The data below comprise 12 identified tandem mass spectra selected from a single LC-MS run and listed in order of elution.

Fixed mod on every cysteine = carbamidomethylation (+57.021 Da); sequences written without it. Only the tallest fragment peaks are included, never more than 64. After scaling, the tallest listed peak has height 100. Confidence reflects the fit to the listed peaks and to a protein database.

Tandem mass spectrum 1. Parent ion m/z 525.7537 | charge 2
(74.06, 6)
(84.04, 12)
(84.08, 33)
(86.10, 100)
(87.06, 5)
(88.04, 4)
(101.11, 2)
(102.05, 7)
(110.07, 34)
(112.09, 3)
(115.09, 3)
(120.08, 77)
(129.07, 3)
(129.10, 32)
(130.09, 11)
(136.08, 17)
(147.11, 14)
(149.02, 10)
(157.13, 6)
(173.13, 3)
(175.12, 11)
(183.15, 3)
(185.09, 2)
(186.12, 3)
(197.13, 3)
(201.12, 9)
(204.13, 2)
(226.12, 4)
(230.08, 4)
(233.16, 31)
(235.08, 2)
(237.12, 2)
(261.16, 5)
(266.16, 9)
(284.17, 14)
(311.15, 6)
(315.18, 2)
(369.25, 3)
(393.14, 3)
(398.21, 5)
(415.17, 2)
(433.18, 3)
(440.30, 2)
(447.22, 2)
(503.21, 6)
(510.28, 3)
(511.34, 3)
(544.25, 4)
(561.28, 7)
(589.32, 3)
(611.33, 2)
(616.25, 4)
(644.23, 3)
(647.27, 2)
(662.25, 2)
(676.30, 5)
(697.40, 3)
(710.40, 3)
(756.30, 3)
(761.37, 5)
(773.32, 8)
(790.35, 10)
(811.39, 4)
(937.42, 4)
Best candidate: LFNDYNHK - 99%
PTMs: none
Monoisotopic mass: 1049.4930 Da
Intensity explained: 74%
Cleavages seen: 7 of 7
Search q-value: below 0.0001
Residues the ladder does not order: none
Ions assigned:
84.08,imm(K-NH3)
86.10,imm(L/I)
87.06,imm(N)
88.04,imm(D)
101.11,imm(K)
110.07,imm(H)
120.08,imm(F)
129.10,y1-H2O
130.09,y1-NH3
136.08,imm(Y)
147.11,y1
230.08,internal ND
233.16,a2
261.16,b2
266.16,y2-H2O
284.17,y2
393.14,internal NDY
398.21,y3
415.17,internal YNH
544.25,y4-NH3
561.28,y4
676.30,y5
773.32,y6-NH3
790.35,y6
937.42,y7

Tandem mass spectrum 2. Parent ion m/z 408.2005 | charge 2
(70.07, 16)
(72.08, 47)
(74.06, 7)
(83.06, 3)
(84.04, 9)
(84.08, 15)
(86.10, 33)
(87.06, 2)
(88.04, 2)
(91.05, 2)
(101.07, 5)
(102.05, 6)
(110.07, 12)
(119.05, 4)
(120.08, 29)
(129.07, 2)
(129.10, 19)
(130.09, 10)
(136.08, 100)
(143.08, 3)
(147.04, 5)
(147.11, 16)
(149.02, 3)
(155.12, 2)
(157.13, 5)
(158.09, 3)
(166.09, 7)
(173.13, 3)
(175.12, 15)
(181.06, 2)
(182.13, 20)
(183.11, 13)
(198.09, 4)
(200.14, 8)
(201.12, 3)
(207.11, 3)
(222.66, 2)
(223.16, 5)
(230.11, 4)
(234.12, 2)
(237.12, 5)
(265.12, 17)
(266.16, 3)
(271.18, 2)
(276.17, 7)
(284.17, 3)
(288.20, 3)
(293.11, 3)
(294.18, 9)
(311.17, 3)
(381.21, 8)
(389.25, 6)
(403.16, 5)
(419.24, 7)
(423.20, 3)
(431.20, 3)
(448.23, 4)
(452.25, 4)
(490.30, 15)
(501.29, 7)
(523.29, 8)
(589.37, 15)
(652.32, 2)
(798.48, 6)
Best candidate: YEAASFK - 99%
PTMs: none
Monoisotopic mass: 814.3861 Da
Intensity explained: 43%
Cleavages seen: 5 of 6
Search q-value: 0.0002
Residues the ladder does not order: Y1-E2
Ions assigned:
84.04,imm(E-H2O)
84.08,imm(K-NH3)
102.05,imm(E)
120.08,imm(F)
129.10,y1-H2O
130.09,y1-NH3
136.08,imm(Y)
147.11,y1
230.11,internal AAS
265.12,a2
293.11,b2
294.18,y2
381.21,y3
452.25,y4
523.29,y5

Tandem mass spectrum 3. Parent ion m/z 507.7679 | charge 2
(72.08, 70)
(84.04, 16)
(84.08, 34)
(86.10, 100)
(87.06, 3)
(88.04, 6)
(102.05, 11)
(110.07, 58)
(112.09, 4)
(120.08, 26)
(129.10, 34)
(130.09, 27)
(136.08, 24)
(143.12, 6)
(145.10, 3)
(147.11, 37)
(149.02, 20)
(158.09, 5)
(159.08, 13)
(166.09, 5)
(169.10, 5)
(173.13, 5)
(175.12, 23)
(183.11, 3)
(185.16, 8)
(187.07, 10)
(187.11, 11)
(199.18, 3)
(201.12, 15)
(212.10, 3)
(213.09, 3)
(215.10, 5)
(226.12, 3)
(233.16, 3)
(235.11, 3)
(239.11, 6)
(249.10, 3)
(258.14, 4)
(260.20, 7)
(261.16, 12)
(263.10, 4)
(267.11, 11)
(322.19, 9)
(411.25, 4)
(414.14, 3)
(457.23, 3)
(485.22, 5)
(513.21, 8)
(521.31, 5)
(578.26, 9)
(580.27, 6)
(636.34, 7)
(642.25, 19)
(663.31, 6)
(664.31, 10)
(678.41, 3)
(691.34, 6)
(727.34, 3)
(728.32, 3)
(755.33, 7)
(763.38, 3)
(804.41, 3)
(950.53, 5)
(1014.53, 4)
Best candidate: HEM[+15.9949]VEIIK - 99%
PTMs: oxidation on M3
Monoisotopic mass: 1013.5216 Da
Intensity explained: 61%
Cleavages seen: 6 of 7
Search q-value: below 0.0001
Residues the ladder does not order: H1-E2
Ions assigned:
72.08,imm(V)
84.04,imm(E-H2O)
84.08,imm(K-NH3)
86.10,imm(L/I)
102.05,imm(E)
110.07,imm(H)
129.10,y1-H2O
130.09,y1-NH3
147.11,y1
239.11,a2
249.10,b2-H2O
260.20,y2
267.11,b2
414.14,b3
485.22,a4
513.21,b4
578.26,b5-CH4SO
642.25,b5
691.34,b6-CH4SO
727.34,a6
755.33,b6
1014.53,p

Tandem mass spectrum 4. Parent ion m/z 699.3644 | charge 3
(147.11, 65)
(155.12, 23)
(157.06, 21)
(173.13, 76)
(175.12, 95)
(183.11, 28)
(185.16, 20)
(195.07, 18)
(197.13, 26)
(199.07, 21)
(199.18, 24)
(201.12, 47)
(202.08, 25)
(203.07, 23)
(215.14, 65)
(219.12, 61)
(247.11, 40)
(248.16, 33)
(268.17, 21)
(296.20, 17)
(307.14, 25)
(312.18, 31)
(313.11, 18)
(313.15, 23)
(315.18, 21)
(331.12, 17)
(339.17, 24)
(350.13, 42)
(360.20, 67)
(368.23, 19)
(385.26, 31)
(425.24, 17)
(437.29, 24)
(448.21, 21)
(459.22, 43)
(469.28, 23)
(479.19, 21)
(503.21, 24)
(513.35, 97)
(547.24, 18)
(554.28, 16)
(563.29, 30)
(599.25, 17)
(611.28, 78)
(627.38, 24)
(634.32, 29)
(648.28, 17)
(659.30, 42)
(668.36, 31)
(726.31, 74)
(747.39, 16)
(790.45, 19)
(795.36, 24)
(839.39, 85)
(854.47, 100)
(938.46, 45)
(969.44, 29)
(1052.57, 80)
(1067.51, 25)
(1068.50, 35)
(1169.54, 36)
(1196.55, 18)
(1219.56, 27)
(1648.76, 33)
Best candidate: M[+15.9949]VLIQQSNNPTPEDKPLR - 90%
PTMs: oxidation on M1
Monoisotopic mass: 2095.0732 Da
Intensity explained: 29%
Cleavages seen: 7 of 17
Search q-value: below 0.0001
Residues the ladder does not order: M1-V2, I4-N9, P10-T11, P12-D14, P16-L17
Ions assigned:
175.12,y1
183.11,b2-CH4SO
219.12,a2
247.11,b2
296.20,b3-CH4SO
313.15,internal NPT
360.20,b3
368.23,y3-NH3
385.26,y3
513.35,y4
854.47,y7
1052.57,y9

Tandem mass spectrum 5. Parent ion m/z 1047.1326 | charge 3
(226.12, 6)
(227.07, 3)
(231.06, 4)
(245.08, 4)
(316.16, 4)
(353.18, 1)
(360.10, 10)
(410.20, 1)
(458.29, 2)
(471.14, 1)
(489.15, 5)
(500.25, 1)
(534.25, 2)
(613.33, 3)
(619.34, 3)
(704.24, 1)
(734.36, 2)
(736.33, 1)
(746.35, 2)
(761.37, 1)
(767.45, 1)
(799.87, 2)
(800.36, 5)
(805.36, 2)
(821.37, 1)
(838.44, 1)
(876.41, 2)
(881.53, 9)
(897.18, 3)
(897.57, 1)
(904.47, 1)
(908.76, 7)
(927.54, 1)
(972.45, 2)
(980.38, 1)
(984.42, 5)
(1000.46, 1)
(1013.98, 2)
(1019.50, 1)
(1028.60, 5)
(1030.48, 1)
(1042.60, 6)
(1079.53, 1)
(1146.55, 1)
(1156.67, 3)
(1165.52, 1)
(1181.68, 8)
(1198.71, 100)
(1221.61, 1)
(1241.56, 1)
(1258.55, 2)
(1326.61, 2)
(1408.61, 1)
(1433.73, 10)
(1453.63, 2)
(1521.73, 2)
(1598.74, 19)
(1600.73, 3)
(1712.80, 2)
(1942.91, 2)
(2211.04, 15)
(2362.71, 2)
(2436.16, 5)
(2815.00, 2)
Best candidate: [+42.0106]-SDDEQSPQPSPAFIPKDEEHEDGKSEAK - 90%
PTMs: acetylation on the N-terminus
Monoisotopic mass: 3138.3902 Da
Intensity explained: 29%
Cleavages seen: 11 of 27
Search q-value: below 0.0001
Residues the ladder does not order: S1-D2, Q5-S6, P7-Q8, P9-S10, P11-I14, P15-D17, H20-E21, G23-K28
Ions assigned:
227.07,b2-H2O
245.08,b2
316.16,internal PAF
353.18,internal PSPA
360.10,b3
410.20,internal SPQP
471.14,b4-H2O
489.15,b4
500.25,internal PSPAF
613.33,internal PSPAFI
619.34,y6
704.24,b6
734.36,y7
736.33,internal PKDEEH
799.87,y14++
1000.46,y9
1013.98,y18++
1258.55,y11
1598.74,y14
2211.04,y20
2436.16,y22

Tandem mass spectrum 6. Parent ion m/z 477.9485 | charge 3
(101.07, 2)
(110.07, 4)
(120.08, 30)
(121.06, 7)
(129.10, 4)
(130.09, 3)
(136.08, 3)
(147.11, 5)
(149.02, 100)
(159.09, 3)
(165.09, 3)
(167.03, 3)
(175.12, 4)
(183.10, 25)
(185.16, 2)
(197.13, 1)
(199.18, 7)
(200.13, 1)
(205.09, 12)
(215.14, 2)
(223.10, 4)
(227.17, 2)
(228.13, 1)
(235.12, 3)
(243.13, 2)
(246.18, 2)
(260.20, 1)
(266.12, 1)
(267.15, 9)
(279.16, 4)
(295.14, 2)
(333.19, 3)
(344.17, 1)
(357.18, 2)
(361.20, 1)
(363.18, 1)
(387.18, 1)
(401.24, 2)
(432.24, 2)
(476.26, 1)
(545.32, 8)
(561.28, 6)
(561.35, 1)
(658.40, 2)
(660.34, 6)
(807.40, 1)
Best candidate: LPHQLQNLEIVK - 90%
PTMs: none
Monoisotopic mass: 1430.8245 Da
Intensity explained: 7%
Cleavages seen: 3 of 11
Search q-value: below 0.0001
Residues the ladder does not order: L1-Q4, L5-I10
Ions assigned:
110.07,imm(H)
129.10,y1-H2O
130.09,y1-NH3
147.11,y1
246.18,y2
476.26,b4

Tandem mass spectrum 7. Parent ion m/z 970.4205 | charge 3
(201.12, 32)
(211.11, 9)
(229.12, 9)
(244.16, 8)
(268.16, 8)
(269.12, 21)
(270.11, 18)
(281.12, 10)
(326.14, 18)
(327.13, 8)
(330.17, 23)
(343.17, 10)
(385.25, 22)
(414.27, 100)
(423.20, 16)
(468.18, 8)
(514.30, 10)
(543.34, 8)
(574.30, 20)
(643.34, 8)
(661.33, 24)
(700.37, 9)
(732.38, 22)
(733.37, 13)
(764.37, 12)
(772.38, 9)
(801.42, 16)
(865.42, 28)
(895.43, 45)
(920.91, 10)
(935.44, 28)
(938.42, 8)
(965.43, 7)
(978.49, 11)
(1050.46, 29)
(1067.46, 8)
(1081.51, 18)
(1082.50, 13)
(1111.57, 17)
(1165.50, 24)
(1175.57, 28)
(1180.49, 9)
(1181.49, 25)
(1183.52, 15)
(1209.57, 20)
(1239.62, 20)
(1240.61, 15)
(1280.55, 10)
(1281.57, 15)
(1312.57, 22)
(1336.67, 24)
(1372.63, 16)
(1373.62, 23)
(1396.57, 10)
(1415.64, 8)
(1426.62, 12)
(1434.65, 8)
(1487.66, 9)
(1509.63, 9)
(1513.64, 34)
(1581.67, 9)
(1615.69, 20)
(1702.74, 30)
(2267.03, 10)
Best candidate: GPNGCSAGVAAQHSQDYGAWYASCPGLK - 90%
PTMs: only the fixed ones
Monoisotopic mass: 2908.2657 Da
Intensity explained: 35%
Cleavages seen: 13 of 27
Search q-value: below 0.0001
Residues the ladder does not order: P2-N3, C5-H13, S14-Q15, G18-A19, P25-K28
Ions assigned:
268.16,internal PGL
269.12,b3
326.14,b4
414.27,y4
468.18,internal HSQD
574.30,y5
661.33,y6
732.38,y7
895.43,y8
1081.51,y9
1209.57,y11
1312.57,y25-NH3++
1372.63,y12
1426.62,y27++
1487.66,y13
1702.74,y15

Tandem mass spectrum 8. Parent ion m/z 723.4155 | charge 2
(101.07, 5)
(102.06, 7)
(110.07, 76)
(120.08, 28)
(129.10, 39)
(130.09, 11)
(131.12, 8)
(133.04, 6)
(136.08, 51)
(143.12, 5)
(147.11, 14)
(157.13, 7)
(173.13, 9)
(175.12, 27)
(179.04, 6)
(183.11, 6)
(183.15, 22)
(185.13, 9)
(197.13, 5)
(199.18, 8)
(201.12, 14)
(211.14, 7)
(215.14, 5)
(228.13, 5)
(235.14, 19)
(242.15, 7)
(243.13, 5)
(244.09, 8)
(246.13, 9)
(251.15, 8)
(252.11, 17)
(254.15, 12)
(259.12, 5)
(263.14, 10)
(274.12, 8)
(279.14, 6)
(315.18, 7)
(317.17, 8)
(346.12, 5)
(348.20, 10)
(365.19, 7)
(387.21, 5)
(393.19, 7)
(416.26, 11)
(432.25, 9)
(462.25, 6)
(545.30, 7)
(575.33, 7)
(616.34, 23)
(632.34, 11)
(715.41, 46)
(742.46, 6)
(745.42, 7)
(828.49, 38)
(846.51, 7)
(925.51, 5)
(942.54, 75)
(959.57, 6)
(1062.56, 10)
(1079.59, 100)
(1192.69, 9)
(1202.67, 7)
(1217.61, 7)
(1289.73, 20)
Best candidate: GVPIHNIVAELAGR - 99%
PTMs: none
Monoisotopic mass: 1444.8150 Da
Intensity explained: 65%
Cleavages seen: 10 of 13
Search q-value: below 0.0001
Residues the ladder does not order: G1-V2, L11-G13
Ions assigned:
102.06,imm(E)
110.07,imm(H)
129.10,a2
157.13,internal LA-CO
175.12,y1
183.15,internal PI-CO
185.13,internal LA
197.13,internal VP
211.14,internal PI
215.14,internal EL-CO
228.13,internal NI
242.15,internal LAG
243.13,internal EL
251.15,internal IH
252.11,internal HN
254.15,b3
348.20,internal PIH
365.19,internal IHN
416.26,y4
462.25,internal PIHN
545.30,y5
575.33,internal PIHNI
616.34,y6
715.41,y7
828.49,y8
925.51,y9-NH3
942.54,y9
1079.59,y10
1192.69,y11
1289.73,y12

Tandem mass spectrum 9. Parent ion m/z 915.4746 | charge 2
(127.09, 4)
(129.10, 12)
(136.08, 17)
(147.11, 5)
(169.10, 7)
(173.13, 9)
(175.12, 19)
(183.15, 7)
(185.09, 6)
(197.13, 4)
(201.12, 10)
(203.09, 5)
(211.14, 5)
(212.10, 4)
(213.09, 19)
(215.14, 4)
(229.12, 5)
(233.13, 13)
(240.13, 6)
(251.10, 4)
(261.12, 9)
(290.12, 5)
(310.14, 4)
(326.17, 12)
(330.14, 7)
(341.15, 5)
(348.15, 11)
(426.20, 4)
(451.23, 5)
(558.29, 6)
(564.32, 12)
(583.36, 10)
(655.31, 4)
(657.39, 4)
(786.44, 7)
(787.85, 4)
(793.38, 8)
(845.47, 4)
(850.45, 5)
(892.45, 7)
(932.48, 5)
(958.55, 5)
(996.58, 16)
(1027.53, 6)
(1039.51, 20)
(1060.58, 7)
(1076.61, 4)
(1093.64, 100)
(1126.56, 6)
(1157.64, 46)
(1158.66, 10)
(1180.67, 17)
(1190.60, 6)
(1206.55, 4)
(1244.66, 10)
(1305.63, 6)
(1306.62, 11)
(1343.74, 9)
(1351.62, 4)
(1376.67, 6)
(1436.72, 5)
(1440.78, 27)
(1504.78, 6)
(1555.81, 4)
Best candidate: LPDPYSPPLSQTLVM[+15.9949]R - 90%
PTMs: oxidation on M15
Monoisotopic mass: 1828.9393 Da
Intensity explained: 52%
Cleavages seen: 7 of 15
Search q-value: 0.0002
Residues the ladder does not order: L1-P2, P4-Y5, P8-L9, S10-M15
Ions assigned:
136.08,imm(Y)
175.12,y1
183.15,a2
211.14,b2
310.14,internal PDP
326.17,b3
330.14,internal PYS-H2O
348.15,internal PYS
655.31,b6-H2O
850.45,y7
996.58,y9-CH4SO
1060.58,y9
1093.64,y10-CH4SO
1157.64,y10
1180.67,y11-CH4SO
1244.66,y11
1343.74,y12-CH4SO
1440.78,y13-CH4SO
1504.78,y13
1555.81,y14-CH4SO

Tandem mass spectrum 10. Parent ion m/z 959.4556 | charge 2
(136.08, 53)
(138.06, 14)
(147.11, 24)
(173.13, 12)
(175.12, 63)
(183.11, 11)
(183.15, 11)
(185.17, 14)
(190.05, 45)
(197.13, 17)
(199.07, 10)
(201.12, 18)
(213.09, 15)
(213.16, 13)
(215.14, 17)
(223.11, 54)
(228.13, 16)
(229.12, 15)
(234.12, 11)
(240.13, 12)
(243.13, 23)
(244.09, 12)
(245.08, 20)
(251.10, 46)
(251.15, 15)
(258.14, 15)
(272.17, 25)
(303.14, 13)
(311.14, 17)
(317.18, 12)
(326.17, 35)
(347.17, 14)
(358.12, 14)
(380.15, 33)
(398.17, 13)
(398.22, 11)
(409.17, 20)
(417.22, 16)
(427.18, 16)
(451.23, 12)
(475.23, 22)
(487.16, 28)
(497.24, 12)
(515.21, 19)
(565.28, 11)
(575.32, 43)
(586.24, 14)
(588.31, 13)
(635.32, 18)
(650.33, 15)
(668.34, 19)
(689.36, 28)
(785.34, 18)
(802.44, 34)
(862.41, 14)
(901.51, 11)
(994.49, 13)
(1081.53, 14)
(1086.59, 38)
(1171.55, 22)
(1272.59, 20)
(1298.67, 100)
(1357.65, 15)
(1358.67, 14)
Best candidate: [+42.0106]-M[+15.9949]LETITSQSTEESYIK - 90%
PTMs: acetylation on the N-terminus and oxidation on M1
Monoisotopic mass: 1916.8925 Da
Intensity explained: 14%
Cleavages seen: 5 of 15
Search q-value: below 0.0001
Residues the ladder does not order: E3-I5, S7-I15
Ions assigned:
136.08,imm(Y)
147.11,y1
190.05,b1
303.14,b2
515.21,b4-H2O
1171.55,y10
1272.59,y11

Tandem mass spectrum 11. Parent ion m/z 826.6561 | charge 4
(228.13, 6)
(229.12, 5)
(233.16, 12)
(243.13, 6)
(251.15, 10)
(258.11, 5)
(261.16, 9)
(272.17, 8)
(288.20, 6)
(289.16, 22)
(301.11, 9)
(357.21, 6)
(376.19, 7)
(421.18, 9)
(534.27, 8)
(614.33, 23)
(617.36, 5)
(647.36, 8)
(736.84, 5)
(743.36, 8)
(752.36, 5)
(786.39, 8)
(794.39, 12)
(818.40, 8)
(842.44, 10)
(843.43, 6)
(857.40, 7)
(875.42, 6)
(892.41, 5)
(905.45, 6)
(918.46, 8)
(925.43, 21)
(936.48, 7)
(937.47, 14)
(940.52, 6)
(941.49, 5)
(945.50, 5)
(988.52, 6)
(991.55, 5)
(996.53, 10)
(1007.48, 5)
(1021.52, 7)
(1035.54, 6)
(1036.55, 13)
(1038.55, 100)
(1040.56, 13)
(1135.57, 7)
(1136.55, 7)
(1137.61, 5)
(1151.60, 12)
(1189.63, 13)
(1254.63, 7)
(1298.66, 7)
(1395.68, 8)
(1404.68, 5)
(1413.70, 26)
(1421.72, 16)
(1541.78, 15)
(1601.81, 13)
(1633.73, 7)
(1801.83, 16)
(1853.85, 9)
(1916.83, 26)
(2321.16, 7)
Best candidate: DPAHLLYNTHYM[+15.9949]LTDDLHVPVVEPIDNR - 90%
PTMs: oxidation on M12
Monoisotopic mass: 3302.6030 Da
Intensity explained: 38%
Cleavages seen: 13 of 27
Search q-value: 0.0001
Residues the ladder does not order: D1-H4, Y7-M12, L13-D15, L17-H18, P24-D26, N27-R28
Ions assigned:
289.16,y2
421.18,b4
534.27,b5
614.33,y5
647.36,b6
736.84,b12++
743.36,y6
842.44,y7
892.41,b15-H2O++
941.49,y8
1007.48,b9-H2O
1021.52,y9-NH3
1038.55,y9
1137.61,y10
1801.83,b15
1916.83,b16

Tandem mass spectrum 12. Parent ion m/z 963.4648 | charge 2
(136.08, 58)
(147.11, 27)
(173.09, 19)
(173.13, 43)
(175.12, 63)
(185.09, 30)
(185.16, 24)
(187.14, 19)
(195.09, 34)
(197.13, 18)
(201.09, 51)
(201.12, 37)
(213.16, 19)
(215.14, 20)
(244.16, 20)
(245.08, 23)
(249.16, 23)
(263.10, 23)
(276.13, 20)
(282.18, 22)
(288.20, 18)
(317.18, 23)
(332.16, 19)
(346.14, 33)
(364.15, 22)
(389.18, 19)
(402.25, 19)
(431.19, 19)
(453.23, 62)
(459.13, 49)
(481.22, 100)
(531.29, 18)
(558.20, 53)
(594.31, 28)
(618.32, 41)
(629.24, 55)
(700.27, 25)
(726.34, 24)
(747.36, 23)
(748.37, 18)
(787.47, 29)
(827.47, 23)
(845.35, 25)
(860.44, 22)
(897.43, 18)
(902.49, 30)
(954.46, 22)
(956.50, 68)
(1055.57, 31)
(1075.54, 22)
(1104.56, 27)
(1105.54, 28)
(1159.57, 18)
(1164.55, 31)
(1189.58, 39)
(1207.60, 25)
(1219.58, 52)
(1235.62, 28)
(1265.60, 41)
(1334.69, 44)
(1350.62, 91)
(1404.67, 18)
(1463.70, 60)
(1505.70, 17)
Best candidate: FDTVLMDTTEELEQVR - 99%
PTMs: none
Monoisotopic mass: 1924.9088 Da
Intensity explained: 21%
Cleavages seen: 9 of 15
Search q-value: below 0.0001
Residues the ladder does not order: F1-D2, T8-L12, Q14-V15
Ions assigned:
175.12,y1
263.10,b2
346.14,b3-H2O
364.15,b3
402.25,y3
531.29,y4
954.46,p-H2O++
1104.56,y9
1219.58,y10
1350.62,y11
1463.70,y12

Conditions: In terms of species, the sample is from Schistosoma mansoni. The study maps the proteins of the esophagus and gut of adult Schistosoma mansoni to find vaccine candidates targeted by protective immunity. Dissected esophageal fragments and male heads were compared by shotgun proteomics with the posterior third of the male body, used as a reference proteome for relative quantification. The sample: material: male posterior third (back end); time: adult, 45 days after mouse infection; sex: male. Cleavage enzyme: trypsin.